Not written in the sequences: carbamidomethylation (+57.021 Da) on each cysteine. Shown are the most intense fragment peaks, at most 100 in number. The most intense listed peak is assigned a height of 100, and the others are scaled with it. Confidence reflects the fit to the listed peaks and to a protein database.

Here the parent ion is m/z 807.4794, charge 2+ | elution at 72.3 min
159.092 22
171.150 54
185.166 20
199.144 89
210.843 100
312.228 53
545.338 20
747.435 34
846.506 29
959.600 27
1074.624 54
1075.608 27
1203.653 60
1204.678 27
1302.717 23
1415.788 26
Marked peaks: a(2) at 171.150, b(2) at 199.144, b(3) at 312.228, y(5) at 545.338, y(7) at 747.435, y(8) at 846.506, y(9) at 959.600, y(10) at 1074.624, y(11) at 1203.653, y(12) at 1302.717, y(13) at 1415.788
Candidates:
  VVIVEDIVTTGLSIR - 99%
Chemical formula: C72H128N18O23
Theoretical neutral mass: 1612.9400 Da
From protein: Orotate phosphoribosyltransferase (pyrE, Q57E89)
Location: 112-126
Precursor neutral mass: 1612.944 Da
Residues whose order the peaks leave open: G11-R15

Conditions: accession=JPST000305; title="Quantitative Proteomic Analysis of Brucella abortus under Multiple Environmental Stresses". The analysed material came from Brucella abortus. Conditions of this sample: strain: 104-M; material: cells. Proteolytic enzyme: trypsin. Spectra were acquired on Q Exactive.